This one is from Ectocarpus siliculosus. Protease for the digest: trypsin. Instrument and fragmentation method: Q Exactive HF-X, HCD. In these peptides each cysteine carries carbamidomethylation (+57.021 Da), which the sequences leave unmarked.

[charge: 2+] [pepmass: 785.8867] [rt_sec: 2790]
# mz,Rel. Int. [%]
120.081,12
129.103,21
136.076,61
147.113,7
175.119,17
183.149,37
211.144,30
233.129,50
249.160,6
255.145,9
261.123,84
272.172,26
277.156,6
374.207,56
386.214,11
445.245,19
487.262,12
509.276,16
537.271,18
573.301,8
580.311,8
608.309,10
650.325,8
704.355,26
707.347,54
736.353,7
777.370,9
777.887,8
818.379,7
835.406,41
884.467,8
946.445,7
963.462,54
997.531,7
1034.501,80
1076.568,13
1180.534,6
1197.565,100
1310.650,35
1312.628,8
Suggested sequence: YPIYAQQGYTNPR, 0.99
Mods: none
Mass error: +0.8 ppm
Intensity explained: 91%
Bond coverage: 12 of 12
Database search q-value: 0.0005
Measured neutral mass: 1569.759 Da
Specificity: one end was not made by the enzyme
Order taken from the database: none
Assignments: 1197.57 is y10, 261.12 is b2, 1034.50 is y9, 136.08 is Imm-Y, 374.21 is b3, 707.35 is y6, 963.46 is y8, 233.13 is a2, 835.41 is y7, 183.15 is int. PI-CO, 1310.65 is y11, 211.14 is int. PI, 272.17 is y2, 704.36 is y12^2, 445.25 is int. PIYA, 537.27 is b4, 175.12 is y1, 509.28 is a4, 487.26 is y4, 386.21 is y3, 608.31 is b5, 255.15 is y2-NH3, 777.37 is p-NH3^2, 580.31 is a5, 650.33 is y5, 573.30 is int. PIYAQ, 946.45 is y8-NH3, 818.38 is y7-NH3, 1180.53 is y10-NH3, 249.16 is int. IY-CO, 277.16 is int. IY